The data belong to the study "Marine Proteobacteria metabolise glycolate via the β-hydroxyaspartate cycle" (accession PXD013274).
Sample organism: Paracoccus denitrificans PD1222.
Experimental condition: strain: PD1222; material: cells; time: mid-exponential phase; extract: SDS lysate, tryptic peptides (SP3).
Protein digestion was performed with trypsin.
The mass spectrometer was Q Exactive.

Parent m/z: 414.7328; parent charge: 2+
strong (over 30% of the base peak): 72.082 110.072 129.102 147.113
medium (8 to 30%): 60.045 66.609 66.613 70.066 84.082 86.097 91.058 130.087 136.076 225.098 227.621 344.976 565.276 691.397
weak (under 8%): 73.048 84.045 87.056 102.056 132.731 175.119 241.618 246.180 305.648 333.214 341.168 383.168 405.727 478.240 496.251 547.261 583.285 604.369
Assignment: HSASISVK
Match confidence: high
Mods: none | Formula: C35H61N11O12 | Monoisotopic mass: 827.4501 Da | Explained intensity: 76% | Bonds covered: 6 of 7 | Protein: Malate dehydrogenase (Oxaloacetate-decarboxylating) (NADP(+)), Phosphate acetyltransferase (Pden_0848, A1B0B6) | Organism: Paracoccus denitrificans | Precursor neutral mass: 827.451 Da
Fragment annotation: [(60.05, "immonium S"), (72.08, "immonium V"), (84.08, "immonium K-NH3"), (86.10, "immonium L/I"), (110.07, "immonium H"), (129.10, "y1-H2O"), (130.09, "y1-NH3"), (147.11, "y1"), (225.10, "b2"), (246.18, "y2"), (333.21, "y3"), (383.17, "b4"), (405.73, "prec-H2O++"), (478.24, "b5-H2O"), (496.25, "b5"), (565.28, "b6-H2O"), (583.29, "b6"), (604.37, "y6"), (691.40, "y7")]